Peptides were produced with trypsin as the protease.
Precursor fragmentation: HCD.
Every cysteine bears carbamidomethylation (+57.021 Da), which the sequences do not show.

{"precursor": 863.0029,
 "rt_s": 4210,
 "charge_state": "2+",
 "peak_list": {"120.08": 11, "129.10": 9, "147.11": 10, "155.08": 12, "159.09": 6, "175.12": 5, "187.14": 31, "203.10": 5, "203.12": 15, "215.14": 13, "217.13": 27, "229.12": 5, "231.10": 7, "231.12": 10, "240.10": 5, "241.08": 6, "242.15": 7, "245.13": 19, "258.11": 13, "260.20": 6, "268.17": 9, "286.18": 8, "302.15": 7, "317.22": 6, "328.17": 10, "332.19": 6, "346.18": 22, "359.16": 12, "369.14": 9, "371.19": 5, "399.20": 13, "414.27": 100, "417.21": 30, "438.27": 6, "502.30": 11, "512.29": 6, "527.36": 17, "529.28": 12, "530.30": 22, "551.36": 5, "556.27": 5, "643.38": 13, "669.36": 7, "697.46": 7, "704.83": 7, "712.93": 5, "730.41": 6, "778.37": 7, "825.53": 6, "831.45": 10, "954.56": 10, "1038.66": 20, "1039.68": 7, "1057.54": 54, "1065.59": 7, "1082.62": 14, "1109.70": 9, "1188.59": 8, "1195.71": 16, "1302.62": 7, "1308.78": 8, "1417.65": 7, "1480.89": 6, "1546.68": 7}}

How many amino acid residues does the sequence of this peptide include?
It contains 16 residues.

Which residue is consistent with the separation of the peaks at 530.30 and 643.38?
Spacing 113.08 -> leucine or isoleucine (L/I), residue mass 113.08.

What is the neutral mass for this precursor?
Subtract 1.00728 from the m/z and multiply the result by 2: 1723.991 Da.

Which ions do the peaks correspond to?
y1 +K 147.11; y2 +I 260.20; y3 +G 317.22; y4 +P 414.27; y5 +I 527.36; y7 +GI 697.46; y8 +Q 825.53; y9 +E 954.56; y10 +Q 1082.62; y11 +L 1195.71; y12 +L 1308.78; y14 +TA 1480.89; b2 +PF 245.13; b3 +T 346.18; b4 +A 417.21; b5 +L 530.30; b6 +L 643.38; y1-H2O 129.10; y10-NH3 1065.59; b3-H2O 328.17; b4-H2O 399.20; b5-H2O 512.29; a2 217.13; a5 502.30; internal PG 155.08; internal QE-H2O 240.10; internal LQ 242.15; internal QE 258.11; internal IPG 268.17; internal TAL 286.18; internal LQE 371.19; immonium F 120.08

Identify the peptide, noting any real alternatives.
PFTALLQEQGIIPGIK, probability 99%

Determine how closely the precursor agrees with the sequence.
Theory gives m/z 863.0009; the error is then +2.3 ppm.